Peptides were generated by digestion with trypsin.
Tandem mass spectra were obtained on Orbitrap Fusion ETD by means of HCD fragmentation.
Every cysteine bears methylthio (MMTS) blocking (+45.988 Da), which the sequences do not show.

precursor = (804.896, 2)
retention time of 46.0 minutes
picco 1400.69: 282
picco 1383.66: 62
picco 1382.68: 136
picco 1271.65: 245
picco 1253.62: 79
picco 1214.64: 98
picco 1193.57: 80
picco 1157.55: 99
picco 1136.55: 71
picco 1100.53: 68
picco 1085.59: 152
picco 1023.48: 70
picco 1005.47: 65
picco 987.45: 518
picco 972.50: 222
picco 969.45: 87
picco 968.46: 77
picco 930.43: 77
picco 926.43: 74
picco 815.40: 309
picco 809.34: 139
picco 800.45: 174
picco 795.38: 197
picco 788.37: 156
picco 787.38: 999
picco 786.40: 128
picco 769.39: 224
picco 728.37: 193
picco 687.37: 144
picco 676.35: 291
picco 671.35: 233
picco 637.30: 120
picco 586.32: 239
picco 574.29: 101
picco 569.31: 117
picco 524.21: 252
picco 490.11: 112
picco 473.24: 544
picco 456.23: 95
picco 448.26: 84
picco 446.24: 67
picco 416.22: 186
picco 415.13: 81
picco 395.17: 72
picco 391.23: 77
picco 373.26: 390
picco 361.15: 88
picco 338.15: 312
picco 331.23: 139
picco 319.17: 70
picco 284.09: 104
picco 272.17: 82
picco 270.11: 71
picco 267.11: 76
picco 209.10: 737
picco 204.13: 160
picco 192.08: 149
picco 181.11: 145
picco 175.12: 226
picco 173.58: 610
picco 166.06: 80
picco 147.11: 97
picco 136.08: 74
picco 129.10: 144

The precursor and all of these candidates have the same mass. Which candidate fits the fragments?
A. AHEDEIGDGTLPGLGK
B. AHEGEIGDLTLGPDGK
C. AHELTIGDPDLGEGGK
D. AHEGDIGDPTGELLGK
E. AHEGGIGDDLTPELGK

Answer: B

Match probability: 99%
Fragment assignments: {"y1": 147.11, "y2": 204.13, "y4": 416.22, "y5": 473.24, "y6": 586.32, "y7": 687.37, "y8": 800.45, "y10": 972.50, "y11": 1085.59, "y12": 1214.64, "y13": 1271.65, "y14": 1400.69, "y15^2": 769.39, "b2": 209.10, "b3": 338.15, "b4": 395.17, "b5": 524.21, "b6": 637.30, "b8": 809.34, "b10": 1023.48, "b11": 1136.55, "b12": 1193.57, "y1-18": 129.10, "y14-18": 1382.68, "y14-17": 1383.66, "b10-18": 1005.47, "a2": 181.11, "HE internal": 267.11, "GPD internal": 270.11}